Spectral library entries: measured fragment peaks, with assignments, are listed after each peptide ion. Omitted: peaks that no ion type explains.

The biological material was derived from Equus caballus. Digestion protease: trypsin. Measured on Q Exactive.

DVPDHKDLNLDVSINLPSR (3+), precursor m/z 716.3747
187.108 (100) a2
786.448 (39) y7
586.332 (37) y5
359.205 (26) y3
175.119 (18) y1
885.517 (17) y8
699.419 (15) y6
342.178 (14) y3-NH3
472.287 (12) y4
228.134 (11) y4-NH3++
173.129 (10) internal SI-CO
1000.538 (9) y9
215.103 (9) b2
201.124 (9) internal SI
350.146 (8) internal PDH
213.087 (7) internal PD
Assignment confidence: 99%